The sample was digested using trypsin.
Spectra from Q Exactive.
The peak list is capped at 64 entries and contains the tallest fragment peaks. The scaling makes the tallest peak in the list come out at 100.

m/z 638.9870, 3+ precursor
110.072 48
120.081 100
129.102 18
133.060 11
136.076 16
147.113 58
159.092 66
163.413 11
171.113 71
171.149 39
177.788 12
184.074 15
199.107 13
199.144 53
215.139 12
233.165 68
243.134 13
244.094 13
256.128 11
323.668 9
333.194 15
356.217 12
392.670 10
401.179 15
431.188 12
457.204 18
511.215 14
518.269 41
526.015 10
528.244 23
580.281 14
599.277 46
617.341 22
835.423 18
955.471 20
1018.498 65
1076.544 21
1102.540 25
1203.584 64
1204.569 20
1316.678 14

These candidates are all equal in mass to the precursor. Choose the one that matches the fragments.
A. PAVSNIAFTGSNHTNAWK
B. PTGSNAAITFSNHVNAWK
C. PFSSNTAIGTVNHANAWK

B. Matched b and y ions by option: 3 for A, 13 for B and 3 for C.

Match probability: 0.99
Labelled peaks:
* 110.072 = H immonium
* 120.081 = F immonium
* 129.102 = y1-H2O+
* 147.113 = y1+
* 159.092 = W immonium
* 171.113 = a2+
* 199.107 = b2+
* 215.139 = internal-IT
* 256.128 = b3+
* 333.194 = y2+
* 457.204 = b5+
* 511.215 = b6-NH3+
* 518.269 = y4+
* 528.244 = b6+
* 599.277 = b7+
* 617.341 = y5+
* 955.471 = y8+
* 1102.540 = y9+
* 1203.584 = y10+
* 1316.678 = y11+